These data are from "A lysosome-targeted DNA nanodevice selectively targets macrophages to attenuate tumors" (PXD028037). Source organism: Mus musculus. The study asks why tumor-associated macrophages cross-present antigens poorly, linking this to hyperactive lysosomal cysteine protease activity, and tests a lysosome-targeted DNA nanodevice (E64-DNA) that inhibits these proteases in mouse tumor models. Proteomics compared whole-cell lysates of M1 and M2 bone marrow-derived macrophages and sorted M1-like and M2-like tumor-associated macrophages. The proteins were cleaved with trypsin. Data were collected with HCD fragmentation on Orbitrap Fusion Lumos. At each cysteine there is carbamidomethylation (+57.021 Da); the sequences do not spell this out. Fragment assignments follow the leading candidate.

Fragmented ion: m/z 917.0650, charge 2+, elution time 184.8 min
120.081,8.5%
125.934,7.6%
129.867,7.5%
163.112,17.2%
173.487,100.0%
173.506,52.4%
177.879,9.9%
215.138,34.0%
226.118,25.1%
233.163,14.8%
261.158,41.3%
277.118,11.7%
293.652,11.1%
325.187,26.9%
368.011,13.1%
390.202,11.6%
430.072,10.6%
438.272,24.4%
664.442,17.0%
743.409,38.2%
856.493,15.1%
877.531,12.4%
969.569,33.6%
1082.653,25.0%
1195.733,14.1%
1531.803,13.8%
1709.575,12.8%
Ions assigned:
| m/z | ion |
|---|---|
| 215.138 | b2 |
| 325.187 | internal VPQ |
| 438.272 | internal LVPQ |
| 743.409 | y8 |
| 856.493 | y9 |
| 969.569 | y10 |
| 1082.653 | y11 |
| 1195.733 | y12 |
Candidate sequences:
1) TLVPQVLILLGGNALSPK [strong]
Modifications: none
Chemical formula: C85H149N21O23
Bonds covered: 6 of 17
Taxon: Mus musculus
Observed mass: 1832.115 Da
Residues whose order the peaks leave open: T1-L2, V3-V6, G11-K18